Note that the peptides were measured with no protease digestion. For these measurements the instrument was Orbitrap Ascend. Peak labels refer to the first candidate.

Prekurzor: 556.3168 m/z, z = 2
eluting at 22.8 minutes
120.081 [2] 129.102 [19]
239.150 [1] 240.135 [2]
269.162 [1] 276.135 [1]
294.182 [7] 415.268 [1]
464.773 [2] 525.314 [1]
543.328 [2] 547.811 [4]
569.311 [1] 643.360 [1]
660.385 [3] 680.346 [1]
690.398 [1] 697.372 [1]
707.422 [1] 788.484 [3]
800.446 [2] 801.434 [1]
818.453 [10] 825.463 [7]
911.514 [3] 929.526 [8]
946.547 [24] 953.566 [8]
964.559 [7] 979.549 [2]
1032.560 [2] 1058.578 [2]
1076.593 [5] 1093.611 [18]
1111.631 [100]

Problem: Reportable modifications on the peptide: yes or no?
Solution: Modifications to report: none.

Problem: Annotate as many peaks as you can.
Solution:
m/z 294.182: y(2)
m/z 569.311: y(4)
m/z 697.372: y(5)
m/z 825.463: y(6)
m/z 953.566: y(7)
m/z 415.268: b(4)
m/z 543.328: b(5)
m/z 690.398: b(6)
m/z 818.453: b(7)
m/z 946.547: b(8)
m/z 680.346: y(5)-NH3
m/z 269.162: b(3)-H2O
m/z 525.314: b(5)-H2O
m/z 800.446: b(7)-H2O
m/z 801.434: b(7)-NH3
m/z 929.526: b(8)-NH3
m/z 464.773: b(8)-H2O^2
m/z 547.811: prec-NH3^2
m/z 1111.631: prec
m/z 120.081: Imm-F

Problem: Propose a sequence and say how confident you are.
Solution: GTKKQFQKF
Estimated probability: 0.99

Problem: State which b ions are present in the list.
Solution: b4, b5, b6, b7 and b8.